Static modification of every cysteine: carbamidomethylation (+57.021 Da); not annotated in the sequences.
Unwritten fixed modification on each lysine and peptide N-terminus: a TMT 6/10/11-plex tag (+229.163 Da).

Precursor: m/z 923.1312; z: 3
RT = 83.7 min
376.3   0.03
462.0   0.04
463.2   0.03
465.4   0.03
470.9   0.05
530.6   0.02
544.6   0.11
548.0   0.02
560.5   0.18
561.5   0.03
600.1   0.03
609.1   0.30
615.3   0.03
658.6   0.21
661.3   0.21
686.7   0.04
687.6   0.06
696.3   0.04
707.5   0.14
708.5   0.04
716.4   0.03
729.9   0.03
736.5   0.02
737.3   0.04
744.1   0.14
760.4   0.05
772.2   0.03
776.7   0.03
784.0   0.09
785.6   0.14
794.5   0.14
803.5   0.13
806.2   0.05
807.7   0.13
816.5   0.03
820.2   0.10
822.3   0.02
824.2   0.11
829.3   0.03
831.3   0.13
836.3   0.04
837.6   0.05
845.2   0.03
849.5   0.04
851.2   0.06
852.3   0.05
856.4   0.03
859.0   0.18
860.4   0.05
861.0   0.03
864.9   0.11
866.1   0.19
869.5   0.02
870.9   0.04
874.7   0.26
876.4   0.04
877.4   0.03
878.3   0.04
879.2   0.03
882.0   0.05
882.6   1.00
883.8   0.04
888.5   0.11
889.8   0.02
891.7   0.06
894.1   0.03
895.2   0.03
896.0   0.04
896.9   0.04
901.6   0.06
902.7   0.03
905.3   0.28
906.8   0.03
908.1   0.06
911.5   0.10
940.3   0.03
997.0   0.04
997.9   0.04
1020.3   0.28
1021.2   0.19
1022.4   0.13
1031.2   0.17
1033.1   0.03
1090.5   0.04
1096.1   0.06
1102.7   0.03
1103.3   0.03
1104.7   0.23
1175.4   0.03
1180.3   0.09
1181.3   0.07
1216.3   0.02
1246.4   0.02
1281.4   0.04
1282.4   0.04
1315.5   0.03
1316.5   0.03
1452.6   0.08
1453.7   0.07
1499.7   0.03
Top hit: GSAVATSHFEVGNTCPSEFPSK
Posterior probability: 0.99
Mods: only the fixed ones; Molecular formula: C115[13C]8H189N29[15N]2O39S; Protein's organism: Homo sapiens; Observed mass: 2766.372 Da; Order taken from the database: G1-A5, H8-E10, G12-N13, P16-E18, P20-S21
What each peak is:
mz,ion
376.3,y1 +K
560.5,y3 +PS
707.5,y4 +F
1452.6,y11
776.7,y12^2 +V
615.3,b5
716.4,b6 +T
803.5,b7 +S
609.1,b10^2 +HFE
658.6,b11^2 +V
744.1,b13^2 +GN
794.5,b14^2 +T
874.7,b15^2 +C
1031.2,b18^2 +PSE
1104.7,b19^2 +F
544.6,b9^2 or b4
785.6,b14-18^2 or b7-18
561.5,y3+i
708.5,y4+i
1453.7,y11+i

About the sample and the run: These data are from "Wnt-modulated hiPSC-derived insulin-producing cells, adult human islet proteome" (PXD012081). Taxon: Homo sapiens. Enzymatic digestion was performed using trypsin. Setup: Orbitrap Fusion, CID. MS2 resolution: low (0.5 m/z tolerance).